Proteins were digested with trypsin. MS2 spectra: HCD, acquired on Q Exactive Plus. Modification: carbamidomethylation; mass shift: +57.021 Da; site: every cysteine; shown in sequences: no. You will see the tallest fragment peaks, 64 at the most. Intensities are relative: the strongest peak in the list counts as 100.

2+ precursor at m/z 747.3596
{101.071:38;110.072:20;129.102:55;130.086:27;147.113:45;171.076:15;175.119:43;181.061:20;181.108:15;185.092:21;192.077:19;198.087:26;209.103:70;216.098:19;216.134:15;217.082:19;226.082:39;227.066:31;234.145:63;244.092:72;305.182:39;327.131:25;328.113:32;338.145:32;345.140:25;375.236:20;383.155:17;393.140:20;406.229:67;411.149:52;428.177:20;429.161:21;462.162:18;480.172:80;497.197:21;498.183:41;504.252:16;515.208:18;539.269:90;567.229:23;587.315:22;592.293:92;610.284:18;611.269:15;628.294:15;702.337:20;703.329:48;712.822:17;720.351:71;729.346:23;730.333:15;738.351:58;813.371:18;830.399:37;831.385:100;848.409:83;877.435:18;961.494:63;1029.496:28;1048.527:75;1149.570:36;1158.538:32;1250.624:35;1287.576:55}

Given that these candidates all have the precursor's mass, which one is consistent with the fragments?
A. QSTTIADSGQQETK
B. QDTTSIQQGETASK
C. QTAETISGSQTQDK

QDTTSIQQGETASK, option B. Matches among the b and y ions: 2 for A, 13 for B and 1 for C.

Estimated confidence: 99%
Ion assignments: 101.071 a1, 129.102 y1-H2O, 130.086 y1-NH3, 147.113 y1, 216.098 a2, 216.134 y2-H2O, 217.082 int. DT, 226.082 b2-H2O, 227.066 b2-NH3, 234.145 y2, 244.092 b2, 305.182 y3, 327.131 b3-H2O, 328.113 b3-NH3, 345.140 b3, 406.229 y4, 428.177 b4-H2O, 429.161 b4-NH3, 515.208 b5-H2O, 592.293 y6, 628.294 b6-H2O, 702.337 y7-H2O, 703.329 y7-NH3, 720.351 y7, 738.351 precursor-H2O++, 830.399 y8-H2O, 831.385 y8-NH3, 848.409 y8, 961.494 y9, 1048.527 y10, 1149.570 y11, 1250.624 y12